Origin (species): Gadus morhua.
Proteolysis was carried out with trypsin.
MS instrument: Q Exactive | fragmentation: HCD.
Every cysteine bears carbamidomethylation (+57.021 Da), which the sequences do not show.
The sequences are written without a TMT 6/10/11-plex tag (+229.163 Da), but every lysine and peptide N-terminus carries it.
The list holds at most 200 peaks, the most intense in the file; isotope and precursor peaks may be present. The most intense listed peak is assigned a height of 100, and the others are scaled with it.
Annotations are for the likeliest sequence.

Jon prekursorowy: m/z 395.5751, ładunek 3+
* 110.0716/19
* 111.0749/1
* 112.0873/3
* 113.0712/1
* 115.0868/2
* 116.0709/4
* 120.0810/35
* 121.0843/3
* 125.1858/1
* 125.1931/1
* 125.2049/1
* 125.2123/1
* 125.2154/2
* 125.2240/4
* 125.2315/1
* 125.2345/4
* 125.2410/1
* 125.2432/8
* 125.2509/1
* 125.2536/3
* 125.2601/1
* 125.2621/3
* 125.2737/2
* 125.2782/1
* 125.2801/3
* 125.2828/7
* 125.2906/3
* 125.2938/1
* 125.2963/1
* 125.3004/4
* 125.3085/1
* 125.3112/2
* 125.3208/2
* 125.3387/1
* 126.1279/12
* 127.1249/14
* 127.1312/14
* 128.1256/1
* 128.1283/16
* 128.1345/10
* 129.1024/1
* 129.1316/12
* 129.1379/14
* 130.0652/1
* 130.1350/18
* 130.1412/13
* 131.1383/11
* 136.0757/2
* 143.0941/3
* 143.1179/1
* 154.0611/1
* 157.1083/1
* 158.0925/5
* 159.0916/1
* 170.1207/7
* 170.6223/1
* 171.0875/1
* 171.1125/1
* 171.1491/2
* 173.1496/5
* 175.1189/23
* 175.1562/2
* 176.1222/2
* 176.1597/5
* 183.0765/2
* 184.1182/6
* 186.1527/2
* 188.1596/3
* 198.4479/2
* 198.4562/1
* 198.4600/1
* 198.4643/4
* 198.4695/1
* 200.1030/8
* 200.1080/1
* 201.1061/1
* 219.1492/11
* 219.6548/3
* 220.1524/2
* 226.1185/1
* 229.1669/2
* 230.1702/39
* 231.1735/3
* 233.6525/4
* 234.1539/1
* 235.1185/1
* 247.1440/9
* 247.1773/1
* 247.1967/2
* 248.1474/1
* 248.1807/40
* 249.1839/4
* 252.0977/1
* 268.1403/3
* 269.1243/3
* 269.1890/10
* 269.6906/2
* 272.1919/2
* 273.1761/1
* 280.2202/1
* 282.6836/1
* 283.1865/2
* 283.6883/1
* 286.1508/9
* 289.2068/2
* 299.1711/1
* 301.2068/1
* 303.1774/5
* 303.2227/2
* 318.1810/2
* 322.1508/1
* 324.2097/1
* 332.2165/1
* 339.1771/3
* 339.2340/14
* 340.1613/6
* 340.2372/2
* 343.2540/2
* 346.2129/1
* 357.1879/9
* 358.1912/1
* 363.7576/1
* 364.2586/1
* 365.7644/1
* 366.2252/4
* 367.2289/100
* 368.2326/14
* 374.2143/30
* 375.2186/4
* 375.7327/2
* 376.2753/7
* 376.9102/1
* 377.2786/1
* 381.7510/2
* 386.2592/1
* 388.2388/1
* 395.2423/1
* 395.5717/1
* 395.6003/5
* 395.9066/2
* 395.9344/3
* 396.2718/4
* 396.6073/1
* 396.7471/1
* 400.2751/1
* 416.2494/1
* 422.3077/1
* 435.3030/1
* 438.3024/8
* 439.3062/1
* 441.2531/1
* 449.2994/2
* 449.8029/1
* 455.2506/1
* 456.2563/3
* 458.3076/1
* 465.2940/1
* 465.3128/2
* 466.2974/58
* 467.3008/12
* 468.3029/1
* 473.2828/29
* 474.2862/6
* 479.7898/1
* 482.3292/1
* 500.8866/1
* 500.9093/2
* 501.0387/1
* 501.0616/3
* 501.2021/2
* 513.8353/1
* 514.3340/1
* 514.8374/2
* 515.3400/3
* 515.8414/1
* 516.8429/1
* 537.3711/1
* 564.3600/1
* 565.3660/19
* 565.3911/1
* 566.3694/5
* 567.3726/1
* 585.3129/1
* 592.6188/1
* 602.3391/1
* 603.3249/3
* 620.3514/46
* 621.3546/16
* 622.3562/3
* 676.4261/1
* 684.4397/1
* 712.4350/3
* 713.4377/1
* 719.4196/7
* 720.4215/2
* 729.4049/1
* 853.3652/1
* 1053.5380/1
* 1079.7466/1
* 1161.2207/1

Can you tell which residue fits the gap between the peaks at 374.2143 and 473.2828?
The residue matching the gap of 99.0685 is valine (V), residue mass 99.0684.

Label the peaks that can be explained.
110.0716 H immonium | 111.0749 H immonium iso1 | 112.0873 R-NH3 immonium | 120.0810 F immonium | 121.0843 F immonium iso1 | 126.1279 tag reporter | 127.1249 tag reporter | 127.1312 tag reporter | 128.1256 tag reporter | 128.1283 tag reporter | 128.1345 tag reporter | 129.1316 tag reporter | 129.1379 tag reporter | 130.1350 tag reporter | 130.1412 tag reporter | 131.1383 tag reporter | 143.1179 internal-VA-CO | 157.1083 y(1)-H2O | 158.0925 y(1)-NH3 | 171.1125 internal-VA | 175.1189 y(1) | 176.1222 y(1) iso1 | 184.1182 b(1)++ | 200.1030 internal-AQ | 201.1061 internal-AQ iso1 | 219.1492 internal-VF-CO | 220.1524 internal-VF-CO iso1 | 230.1702 cleaved tag | 231.1735 cleaved tag iso1 | 233.6525 b(2)++ | 234.1539 b(2)++ iso1 | 247.1440 internal-VF | 248.1474 internal-VF iso1 | 283.1865 b(3)++ | 283.6883 b(3)++ iso1 | 286.1508 y(2)-NH3 | 299.1711 internal-VAQ | 303.1774 y(2) | 318.1810 internal-FVA | 339.2340 a(1) | 340.2372 a(1) iso1 | 346.2129 internal-VVF | 357.1879 y(3)-NH3 | 358.1912 y(3)-NH3 iso1 | 367.2289 b(1) | 368.2326 b(1) iso1 | 374.2143 y(3) | 375.2186 y(3) iso1 | 395.5717 prec+++ | 438.3024 a(2) | 439.3062 a(2) iso1 | 456.2563 y(4)-NH3 | 466.2974 b(2) | 467.3008 b(2) iso1 | 468.3029 b(2) iso2 | 473.2828 y(4) | 474.2862 y(4) iso1 | 537.3711 a(3) | 565.3660 b(3) | 566.3694 b(3) iso1 | 567.3726 b(3) iso2 | 603.3249 y(5)-NH3 | 620.3514 y(5) | 621.3546 y(5) iso1 | 622.3562 y(5) iso2 | 684.4397 a(4) | 712.4350 b(4) | 713.4377 b(4) iso1 | 719.4196 y(6) | 720.4215 y(6) iso1

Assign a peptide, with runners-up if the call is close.
HVVFVAQR (confident, 99%)

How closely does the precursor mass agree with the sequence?
Error in ppm: +0.5 (calculated m/z 395.5749).

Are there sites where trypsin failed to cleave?
Zero.

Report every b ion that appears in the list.
b1, b2, b3 and b4.